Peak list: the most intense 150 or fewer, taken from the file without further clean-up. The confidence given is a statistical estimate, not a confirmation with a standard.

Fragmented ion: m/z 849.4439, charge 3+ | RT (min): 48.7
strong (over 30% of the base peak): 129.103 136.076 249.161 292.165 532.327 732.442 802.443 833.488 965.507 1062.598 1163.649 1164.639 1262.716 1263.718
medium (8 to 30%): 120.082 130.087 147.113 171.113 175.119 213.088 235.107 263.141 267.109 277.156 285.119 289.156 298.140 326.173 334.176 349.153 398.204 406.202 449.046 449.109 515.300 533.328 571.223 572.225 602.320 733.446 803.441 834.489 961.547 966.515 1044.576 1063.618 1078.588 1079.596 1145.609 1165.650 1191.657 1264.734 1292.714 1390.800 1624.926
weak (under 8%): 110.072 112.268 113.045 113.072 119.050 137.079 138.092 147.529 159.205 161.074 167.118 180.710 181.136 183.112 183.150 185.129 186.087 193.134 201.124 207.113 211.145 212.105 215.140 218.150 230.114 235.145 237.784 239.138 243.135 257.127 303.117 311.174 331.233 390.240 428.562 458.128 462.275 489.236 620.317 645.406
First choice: IGDGMNAYVAYKVTTQTSLPLFR selected as M+1
Match probability: 90%
Modified residues: none; Calculated monoisotopic mass: 2544.3046 Da; Share of listed intensity explained: 53%; Cleavages seen: 12 of 22; Species: Homo sapiens; Residues the ladder does not order: I1-G2, D3-V9, A10-Y11, P20-F22
Peak assignments: imm(Y) 136.076; y4 532.327; y10 1163.649; y7 833.488; y6 732.442; y11 13C 1263.718; y11 1262.716; y9 1062.598; int. YK 292.165; y7 13C 834.489; y6 13C 733.446; y1 175.119; int. AYV 334.176; y4 13C 533.328; y12 1390.800; y8 961.547; y4-NH3 515.300; b2 171.113; int. NAY 349.153; b6-NH3 571.223; imm(F) 120.082; b6-NH3 13C 572.225; y9-H2O 1044.576; int. AY 235.107; int. YV 263.141; y14 1624.926; y5 645.406; int. TQ-H2O 212.105; int. LP-CO 183.150; int. AY-CO 207.113; int. VAYK 462.275; int. YV-CO 235.145; int. TQ 230.114; int. VT 201.124; int. LP 211.145; imm(Y) 13C 137.079; int. NA 186.087; int. VT-H2O 183.112

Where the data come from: Sample species: Homo sapiens. The protease here was trypsin. Fragmentation was done with HCD.